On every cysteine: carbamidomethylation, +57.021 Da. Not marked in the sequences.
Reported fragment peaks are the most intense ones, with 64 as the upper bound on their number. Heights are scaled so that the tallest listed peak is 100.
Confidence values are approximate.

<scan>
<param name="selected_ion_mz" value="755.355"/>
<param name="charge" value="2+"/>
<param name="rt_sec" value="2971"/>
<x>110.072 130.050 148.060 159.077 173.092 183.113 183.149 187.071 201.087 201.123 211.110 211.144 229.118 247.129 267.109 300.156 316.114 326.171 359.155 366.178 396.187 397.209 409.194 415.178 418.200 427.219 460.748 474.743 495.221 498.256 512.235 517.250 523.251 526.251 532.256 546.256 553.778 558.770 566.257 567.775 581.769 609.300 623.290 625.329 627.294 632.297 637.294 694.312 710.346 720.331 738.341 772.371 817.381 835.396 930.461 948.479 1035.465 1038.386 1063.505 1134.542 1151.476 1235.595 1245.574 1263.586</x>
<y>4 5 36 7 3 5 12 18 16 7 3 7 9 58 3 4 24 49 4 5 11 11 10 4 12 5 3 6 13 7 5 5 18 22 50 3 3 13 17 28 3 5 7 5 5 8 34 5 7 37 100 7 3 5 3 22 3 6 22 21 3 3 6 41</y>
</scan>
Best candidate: LDHEAATPIDAEVE
Reliability: near certain, 99%
Mods: none
Calculated monoisotopic mass: 1508.6995 Da
Matched intensity: 91%
Backbone bonds with an ion: 12 of 13
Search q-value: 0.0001
Order taken from the database: L1-D2
Peak identities: 110.072 (Imm-H) | 130.050 (y1-H2O) | 148.060 (y1) | 159.077 (internal DA-CO) | 173.092 (internal AT) | 183.149 (internal PI-CO) | 187.071 (internal DA) | 201.087 (internal EA) | 201.123 (a2) | 211.110 (b2-H2O) | 211.144 (internal PI) | 229.118 (b2) | 247.129 (y2) | 267.109 (internal HE) | 300.156 (internal IDA) | 316.114 (internal DAE) | 326.171 (internal PID) | 366.178 (b3) | 397.209 (internal PIDA) | 409.194 (b8-H2O^2) | 418.200 (b8^2) | 427.219 (internal TPID) | 474.743 (b9^2) | 495.221 (b4) | 523.251 (b10-H2O^2) | 526.251 (internal PIDAE) | 532.256 (b10^2) | 558.770 (b11-H2O^2) | 566.257 (b5) | 567.775 (b11^2) | 609.300 (a6) | 623.290 (b12-H2O^2) | 632.297 (b12^2) | 637.294 (b6) | 710.346 (a7) | 720.331 (b7-H2O) | 738.341 (b7) | 772.371 (y7) | 817.381 (b8-H2O) | 835.396 (b8) | 930.461 (b9-H2O) | 948.479 (b9) | 1063.505 (b10) | 1134.542 (b11) | 1235.595 (a12) | 1245.574 (b12-H2O) | 1263.586 (b12)

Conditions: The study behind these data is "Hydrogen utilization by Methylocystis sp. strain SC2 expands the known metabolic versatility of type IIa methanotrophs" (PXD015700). This one is from Methylocystis hydrogenophila. The sample: strain: SC2; material: cells. Digest: trypsin. Spectra were acquired on Q Exactive.